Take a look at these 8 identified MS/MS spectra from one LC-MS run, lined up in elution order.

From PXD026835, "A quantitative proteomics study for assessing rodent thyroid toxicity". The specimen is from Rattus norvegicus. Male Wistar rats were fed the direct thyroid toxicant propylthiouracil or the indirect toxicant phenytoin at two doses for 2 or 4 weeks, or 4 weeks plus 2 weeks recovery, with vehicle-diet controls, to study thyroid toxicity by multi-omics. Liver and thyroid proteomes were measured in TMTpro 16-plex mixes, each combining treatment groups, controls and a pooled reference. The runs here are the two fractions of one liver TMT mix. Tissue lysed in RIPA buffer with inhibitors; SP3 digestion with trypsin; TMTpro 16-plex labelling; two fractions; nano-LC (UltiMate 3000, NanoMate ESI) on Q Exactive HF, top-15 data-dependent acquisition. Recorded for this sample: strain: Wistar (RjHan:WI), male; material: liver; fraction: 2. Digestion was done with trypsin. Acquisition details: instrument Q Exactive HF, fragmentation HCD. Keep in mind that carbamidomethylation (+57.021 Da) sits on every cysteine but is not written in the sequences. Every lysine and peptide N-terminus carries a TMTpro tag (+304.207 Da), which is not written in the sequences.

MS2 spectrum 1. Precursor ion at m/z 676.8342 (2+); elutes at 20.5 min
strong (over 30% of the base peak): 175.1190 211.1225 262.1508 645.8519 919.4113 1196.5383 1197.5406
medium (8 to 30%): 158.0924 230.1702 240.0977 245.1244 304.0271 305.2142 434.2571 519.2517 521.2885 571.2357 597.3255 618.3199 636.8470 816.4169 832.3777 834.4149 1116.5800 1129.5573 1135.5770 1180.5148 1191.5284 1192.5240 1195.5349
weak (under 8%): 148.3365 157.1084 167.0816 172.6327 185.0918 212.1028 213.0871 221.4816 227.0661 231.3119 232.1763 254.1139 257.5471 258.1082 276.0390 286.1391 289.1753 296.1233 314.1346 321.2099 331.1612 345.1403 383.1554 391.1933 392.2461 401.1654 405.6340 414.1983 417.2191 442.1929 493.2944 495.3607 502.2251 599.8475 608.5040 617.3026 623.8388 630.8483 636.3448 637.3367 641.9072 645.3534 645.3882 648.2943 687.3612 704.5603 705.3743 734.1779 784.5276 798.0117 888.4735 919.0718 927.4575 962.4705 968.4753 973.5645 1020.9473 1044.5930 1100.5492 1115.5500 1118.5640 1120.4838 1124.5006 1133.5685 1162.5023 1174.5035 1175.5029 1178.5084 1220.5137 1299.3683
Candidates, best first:
#1 ESPSEQESR, 0.99
Monoisotopic mass: 1351.6540 Da
Explained intensity: 38%
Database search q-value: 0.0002
Matched peaks: [(157.1084, "y1-H2O"), (158.0924, "y1-NH3"), (175.1190, "y1"), (245.1244, "y2-NH3"), (262.1508, "y2"), (296.1233, "int(PSE-H2O)"), (305.2142, "intact tag"), (314.1346, "int(PSE)"), (345.1403, "int(SEQ)"), (391.1933, "y3"), (401.1654, "int(SPSE)"), (434.2571, "b1"), (442.1929, "int(PSEQ)"), (493.2944, "a2"), (502.2251, "y4-NH3"), (519.2517, "y4"), (521.2885, "b2"), (571.2357, "int(PSEQE)"), (648.2943, "y5"), (687.3612, "b4-H2O"), (705.3743, "b4"), (832.3777, "y7"), (834.4149, "b5"), (919.4113, "y8"), (962.4705, "b6")]

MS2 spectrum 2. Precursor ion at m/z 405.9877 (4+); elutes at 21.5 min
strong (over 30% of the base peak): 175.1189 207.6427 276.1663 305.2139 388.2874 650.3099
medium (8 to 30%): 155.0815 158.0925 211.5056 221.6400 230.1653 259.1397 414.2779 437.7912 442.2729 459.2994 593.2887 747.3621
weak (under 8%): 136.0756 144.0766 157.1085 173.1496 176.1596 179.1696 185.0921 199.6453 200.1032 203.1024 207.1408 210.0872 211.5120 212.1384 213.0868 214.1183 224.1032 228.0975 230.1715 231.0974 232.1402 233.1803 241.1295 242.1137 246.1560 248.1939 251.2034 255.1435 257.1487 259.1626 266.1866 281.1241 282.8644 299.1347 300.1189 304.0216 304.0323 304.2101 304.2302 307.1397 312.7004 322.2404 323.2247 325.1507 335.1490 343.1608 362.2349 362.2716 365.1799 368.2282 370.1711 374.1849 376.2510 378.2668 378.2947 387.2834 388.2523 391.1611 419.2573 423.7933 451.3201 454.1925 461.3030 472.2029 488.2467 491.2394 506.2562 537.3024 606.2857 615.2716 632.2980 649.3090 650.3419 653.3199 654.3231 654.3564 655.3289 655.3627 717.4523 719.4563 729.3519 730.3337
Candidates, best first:
#1 HKPGSTETR, 0.99
Monoisotopic mass: 1619.9240 Da
Explained intensity: 51%
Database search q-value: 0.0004
Matched peaks: [(157.1085, "y1-H2O"), (158.0925, "y1-NH3"), (175.1189, "y1"), (221.6400, "b1++"), (224.1032, "int(PGS-H2O)"), (242.1137, "int(PGS)"), (259.1397, "y2-NH3"), (276.1663, "y2"), (305.2139, "intact tag"), (343.1608, "int(PGST)"), (365.1799, "y7-H2O++"), (374.1849, "y7++"), (414.2779, "a1"), (437.7912, "b2++"), (442.2729, "b1"), (472.2029, "int(PGSTE)"), (488.2467, "y4-H2O"), (506.2562, "y4"), (593.2887, "y5"), (632.2980, "y6-H2O"), (650.3099, "y6"), (729.3519, "y7-H2O"), (730.3337, "y7-NH3"), (747.3621, "y7")]

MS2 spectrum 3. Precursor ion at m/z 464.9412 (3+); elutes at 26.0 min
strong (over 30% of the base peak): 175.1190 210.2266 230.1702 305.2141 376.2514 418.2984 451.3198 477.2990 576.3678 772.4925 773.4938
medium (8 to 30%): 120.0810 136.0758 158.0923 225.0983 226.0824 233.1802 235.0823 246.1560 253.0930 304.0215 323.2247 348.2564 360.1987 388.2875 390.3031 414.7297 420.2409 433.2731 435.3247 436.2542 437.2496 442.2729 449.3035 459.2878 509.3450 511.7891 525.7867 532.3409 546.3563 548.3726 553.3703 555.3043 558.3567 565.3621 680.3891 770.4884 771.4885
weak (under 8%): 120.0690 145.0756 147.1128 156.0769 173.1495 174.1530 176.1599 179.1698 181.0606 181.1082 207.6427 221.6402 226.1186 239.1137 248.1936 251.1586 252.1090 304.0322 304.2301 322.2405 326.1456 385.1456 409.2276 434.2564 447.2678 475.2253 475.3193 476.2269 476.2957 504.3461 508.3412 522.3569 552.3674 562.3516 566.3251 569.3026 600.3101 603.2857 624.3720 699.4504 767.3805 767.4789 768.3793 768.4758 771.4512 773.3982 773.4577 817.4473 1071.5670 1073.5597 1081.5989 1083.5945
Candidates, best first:
#1 ATVHDNK, 0.99
Monoisotopic mass: 1391.8018 Da
Explained intensity: 35%
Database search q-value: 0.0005
Matched peaks: [(305.2141, "intact tag"), (348.2564, "a1"), (376.2514, "b1"), (409.2276, "y4++"), (414.7297, "b5++"), (449.3035, "a2"), (451.3198, "y1"), (459.2878, "b2-H2O"), (477.2990, "b2"), (548.3726, "a3"), (558.3567, "b3-H2O"), (565.3621, "y2"), (576.3678, "b3"), (680.3891, "y3"), (817.4473, "y4")]

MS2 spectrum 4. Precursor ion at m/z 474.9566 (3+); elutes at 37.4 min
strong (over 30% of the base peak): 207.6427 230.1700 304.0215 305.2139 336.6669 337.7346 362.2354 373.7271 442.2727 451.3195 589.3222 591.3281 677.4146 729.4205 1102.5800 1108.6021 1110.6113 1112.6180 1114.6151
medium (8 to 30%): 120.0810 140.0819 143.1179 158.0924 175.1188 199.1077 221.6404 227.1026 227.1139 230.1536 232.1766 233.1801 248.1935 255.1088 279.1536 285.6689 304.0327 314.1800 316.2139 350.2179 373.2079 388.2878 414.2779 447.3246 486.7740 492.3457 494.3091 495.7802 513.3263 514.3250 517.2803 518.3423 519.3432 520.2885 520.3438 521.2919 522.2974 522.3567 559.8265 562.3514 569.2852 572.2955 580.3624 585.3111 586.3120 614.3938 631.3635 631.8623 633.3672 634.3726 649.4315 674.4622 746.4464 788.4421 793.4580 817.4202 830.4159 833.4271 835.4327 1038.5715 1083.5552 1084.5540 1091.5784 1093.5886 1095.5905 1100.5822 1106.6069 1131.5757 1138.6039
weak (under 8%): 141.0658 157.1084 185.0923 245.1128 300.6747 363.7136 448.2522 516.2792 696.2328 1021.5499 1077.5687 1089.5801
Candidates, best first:
#1 GLRDPEK, 0.95
Monoisotopic mass: 1421.8488 Da
Explained intensity: 24%
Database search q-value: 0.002
Matched peaks: [(305.2139, "intact tag"), (316.2139, "b3++"), (362.2354, "b1"), (373.7271, "b4++"), (447.3246, "a2"), (451.3195, "y1"), (486.7740, "b6++"), (562.3514, "y2-H2O"), (580.3624, "y2"), (614.3938, "b3-NH3"), (677.4146, "y3"), (729.4205, "b4-NH3"), (746.4464, "b4")]

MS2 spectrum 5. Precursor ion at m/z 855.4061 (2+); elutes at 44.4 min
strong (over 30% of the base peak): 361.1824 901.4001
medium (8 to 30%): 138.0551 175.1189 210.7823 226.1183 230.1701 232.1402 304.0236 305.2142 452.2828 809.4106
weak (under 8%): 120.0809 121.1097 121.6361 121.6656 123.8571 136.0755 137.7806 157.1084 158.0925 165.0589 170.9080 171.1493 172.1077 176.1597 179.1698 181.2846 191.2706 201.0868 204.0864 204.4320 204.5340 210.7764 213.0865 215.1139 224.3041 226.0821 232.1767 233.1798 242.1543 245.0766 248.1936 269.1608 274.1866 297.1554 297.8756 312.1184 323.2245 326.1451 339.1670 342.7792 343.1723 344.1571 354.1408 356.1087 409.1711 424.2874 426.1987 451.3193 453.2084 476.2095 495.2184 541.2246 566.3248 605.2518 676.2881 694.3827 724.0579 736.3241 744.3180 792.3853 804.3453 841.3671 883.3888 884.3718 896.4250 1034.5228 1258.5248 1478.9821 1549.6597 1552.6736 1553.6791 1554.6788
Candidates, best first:
#1 FNQDPQAEDEGR, 0.99
Monoisotopic mass: 1708.7977 Da
Explained intensity: 69%
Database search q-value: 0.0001
Matched peaks: [(120.0809, "immonium F"), (157.1084, "y1-H2O"), (158.0925, "y1-NH3"), (175.1189, "y1"), (201.0868, "int(AE)"), (213.0865, "int(DP)"), (215.1139, "y2-NH3"), (226.1183, "int(PQ)"), (232.1402, "y2"), (245.0766, "int(ED)"), (297.1554, "int(PQA)"), (305.2142, "intact tag"), (343.1723, "y3-H2O"), (344.1571, "y3-NH3"), (361.1824, "y3"), (424.2874, "a1"), (426.1987, "int(PQAE)"), (452.2828, "b1"), (476.2095, "y4"), (541.2246, "int(PQAED)"), (566.3248, "b2"), (605.2518, "y5"), (676.2881, "y6"), (694.3827, "b3"), (792.3853, "b4-NH3"), (804.3453, "y7"), (809.4106, "b4"), (883.3888, "y8-H2O"), (884.3718, "y8-NH3"), (901.4001, "y8"), (1034.5228, "b6"), (1258.5248, "y11")]

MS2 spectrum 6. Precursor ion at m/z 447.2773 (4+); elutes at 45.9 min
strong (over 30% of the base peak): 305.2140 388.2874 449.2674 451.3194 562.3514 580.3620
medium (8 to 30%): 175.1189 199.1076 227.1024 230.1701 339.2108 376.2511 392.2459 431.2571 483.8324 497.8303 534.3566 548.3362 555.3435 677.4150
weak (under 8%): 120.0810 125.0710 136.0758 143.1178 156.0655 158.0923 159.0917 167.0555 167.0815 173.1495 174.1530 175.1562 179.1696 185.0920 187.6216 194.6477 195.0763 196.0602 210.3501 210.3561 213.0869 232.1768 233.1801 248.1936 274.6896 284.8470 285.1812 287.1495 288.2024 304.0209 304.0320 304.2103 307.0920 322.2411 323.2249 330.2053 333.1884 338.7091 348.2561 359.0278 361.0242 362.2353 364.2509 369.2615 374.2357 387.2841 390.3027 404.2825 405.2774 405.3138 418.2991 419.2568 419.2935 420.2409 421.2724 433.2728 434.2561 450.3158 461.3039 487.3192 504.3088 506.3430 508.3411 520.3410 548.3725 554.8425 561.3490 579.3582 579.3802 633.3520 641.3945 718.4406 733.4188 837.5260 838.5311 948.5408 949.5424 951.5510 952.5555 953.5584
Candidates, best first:
#1 SGLKDPEK, 0.99
Monoisotopic mass: 1785.0818 Da
Explained intensity: 61%
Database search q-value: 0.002
Matched peaks: [(185.0920, "int(DP-CO)"), (199.1076, "int(PE-CO)"), (213.0869, "int(DP)"), (227.1024, "int(PE)"), (305.2140, "intact tag"), (330.2053, "y3-H2O++"), (339.2108, "y3++"), (364.2509, "a1"), (392.2459, "b1"), (421.2724, "a2"), (431.2571, "b2-H2O"), (449.2674, "b2"), (451.3194, "y1"), (497.8303, "b4++"), (520.3410, "int(KD-CO)"), (534.3566, "a3"), (548.3362, "int(KD)"), (555.3435, "b5++"), (562.3514, "b3"), (580.3620, "y2"), (677.4150, "y3"), (718.4406, "int(GLKD)")]

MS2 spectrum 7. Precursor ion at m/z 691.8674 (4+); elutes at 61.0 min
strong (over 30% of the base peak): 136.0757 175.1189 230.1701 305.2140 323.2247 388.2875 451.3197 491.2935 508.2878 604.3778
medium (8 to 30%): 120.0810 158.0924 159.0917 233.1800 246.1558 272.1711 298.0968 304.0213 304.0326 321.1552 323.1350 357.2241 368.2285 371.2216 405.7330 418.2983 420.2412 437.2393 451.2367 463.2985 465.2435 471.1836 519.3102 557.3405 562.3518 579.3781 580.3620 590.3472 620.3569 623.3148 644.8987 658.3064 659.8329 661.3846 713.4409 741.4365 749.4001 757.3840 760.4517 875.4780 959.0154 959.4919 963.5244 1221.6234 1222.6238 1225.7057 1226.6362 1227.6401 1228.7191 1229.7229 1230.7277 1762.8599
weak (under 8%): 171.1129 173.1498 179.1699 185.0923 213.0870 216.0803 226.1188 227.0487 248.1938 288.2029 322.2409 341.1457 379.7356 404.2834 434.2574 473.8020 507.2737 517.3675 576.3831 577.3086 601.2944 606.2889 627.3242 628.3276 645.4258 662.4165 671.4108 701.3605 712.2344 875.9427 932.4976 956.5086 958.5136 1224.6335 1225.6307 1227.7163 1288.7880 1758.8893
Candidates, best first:
#1 WLHCM[+15.9949]TDDPPTTKPLTAR, 0.90
Monoisotopic mass: 2763.4333 Da
Explained intensity: 28%
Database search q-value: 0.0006
Matched peaks: [(158.0924, "y1-NH3"), (159.0917, "immonium W"), (175.1189, "y1"), (246.1558, "y2"), (305.2140, "intact tag"), (371.2216, "b3++"), (451.2367, "b4++"), (463.2985, "a1"), (491.2935, "b1"), (557.3405, "y5"), (576.3831, "a2"), (604.3778, "b2"), (644.8987, "y9++"), (713.4409, "a3"), (741.4365, "b3"), (932.4976, "y14++"), (1288.7880, "y9")]

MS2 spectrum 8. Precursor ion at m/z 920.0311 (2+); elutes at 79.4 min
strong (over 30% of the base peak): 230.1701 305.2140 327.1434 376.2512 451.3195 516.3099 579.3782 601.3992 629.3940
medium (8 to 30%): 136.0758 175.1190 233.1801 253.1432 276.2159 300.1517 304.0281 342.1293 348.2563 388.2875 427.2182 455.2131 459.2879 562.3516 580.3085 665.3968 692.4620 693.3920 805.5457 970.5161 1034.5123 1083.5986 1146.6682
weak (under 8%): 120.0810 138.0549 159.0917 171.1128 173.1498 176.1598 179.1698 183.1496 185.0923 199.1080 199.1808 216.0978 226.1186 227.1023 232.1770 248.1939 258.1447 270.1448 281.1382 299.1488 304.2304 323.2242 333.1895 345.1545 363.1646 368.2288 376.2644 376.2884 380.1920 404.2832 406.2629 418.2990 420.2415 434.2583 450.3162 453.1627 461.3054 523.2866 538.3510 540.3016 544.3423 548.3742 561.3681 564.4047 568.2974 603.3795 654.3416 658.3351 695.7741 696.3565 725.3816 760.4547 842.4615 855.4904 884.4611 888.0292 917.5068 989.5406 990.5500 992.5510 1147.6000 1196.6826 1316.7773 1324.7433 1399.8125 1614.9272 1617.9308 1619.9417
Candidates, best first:
#1 AM[+15.9949]GLPEDLIQK, 0.99
Monoisotopic mass: 1838.0469 Da
Explained intensity: 55%
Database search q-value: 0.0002
Matched peaks: [(305.2140, "intact tag"), (342.1293, "int(PED)"), (348.2563, "a1"), (376.2512, "b1"), (451.3195, "y1"), (455.2131, "int(LPED)"), (459.2879, "b2-CH4SO"), (516.3099, "y6-H2O++"), (523.2866, "b2"), (561.3681, "y2-H2O"), (562.3516, "y2-NH3"), (568.2974, "int(PEDLI)"), (579.3782, "y2"), (580.3085, "b3"), (629.3940, "b4-CH4SO"), (665.3968, "a4"), (692.4620, "y3"), (693.3920, "b4"), (696.3565, "int(PEDLIQ)"), (805.5457, "y4"), (855.4904, "b6-CH4SO"), (888.0292, "p-CH4SO++"), (970.5161, "b7-CH4SO"), (1034.5123, "b7"), (1083.5986, "b8-CH4SO"), (1146.6682, "y7"), (1147.6000, "b8"), (1196.6826, "b9-CH4SO"), (1316.7773, "y9"), (1324.7433, "b10-CH4SO"), (1399.8125, "y10-CH4SO")]